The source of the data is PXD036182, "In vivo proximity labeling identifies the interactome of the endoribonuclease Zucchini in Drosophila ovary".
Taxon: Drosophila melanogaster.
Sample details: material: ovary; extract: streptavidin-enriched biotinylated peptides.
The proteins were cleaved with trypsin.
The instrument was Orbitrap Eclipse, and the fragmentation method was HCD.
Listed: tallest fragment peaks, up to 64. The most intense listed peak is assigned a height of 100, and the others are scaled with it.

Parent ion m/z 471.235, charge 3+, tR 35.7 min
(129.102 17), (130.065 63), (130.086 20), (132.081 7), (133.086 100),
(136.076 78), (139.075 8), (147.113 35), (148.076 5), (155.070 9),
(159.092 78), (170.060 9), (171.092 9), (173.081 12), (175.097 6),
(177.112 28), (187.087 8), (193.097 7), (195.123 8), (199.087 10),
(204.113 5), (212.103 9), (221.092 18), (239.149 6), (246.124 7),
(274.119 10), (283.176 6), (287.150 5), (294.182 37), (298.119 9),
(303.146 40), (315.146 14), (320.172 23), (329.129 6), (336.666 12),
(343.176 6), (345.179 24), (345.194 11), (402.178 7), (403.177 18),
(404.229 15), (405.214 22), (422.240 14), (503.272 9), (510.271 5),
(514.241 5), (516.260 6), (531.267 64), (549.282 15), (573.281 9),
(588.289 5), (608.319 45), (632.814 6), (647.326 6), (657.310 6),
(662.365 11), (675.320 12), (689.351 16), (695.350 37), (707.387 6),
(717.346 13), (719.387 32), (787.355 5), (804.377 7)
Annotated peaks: 147.11: y1; 294.18: y2; 422.24: y3; 608.32: y4; 695.35: y5; 320.17: b2; 531.27: b4; 717.35: b5; 804.38: b6; 129.10: y1-H2O; 130.09: y1-NH3; 404.23: y3-H2O; 405.21: y3-NH3; 303.15: b2-NH3; 514.24: b4-NH3; 787.36: b6-NH3; 503.27: a4; 689.35: a5; 212.10: internal PN; 246.12: internal WS-CO; 274.12: internal WS; 287.15: internal WQ-CO; 315.15: internal WQ; 402.18: internal SWQ; 136.08: imm Y; 159.09: imm W
Likeliest peptide: YRPNWSWQFK
Assignment confidence: confident
Mods: none
Chemical formula: C69H90N18O15
Theoretical neutral mass: 1410.6833 Da
Explained intensity: 54%
Backbone bonds with an ion: 7 of 9
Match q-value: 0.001
Termini: one end was not made by the enzyme
Order not shown by the fragments: Y1-R2, P3-N4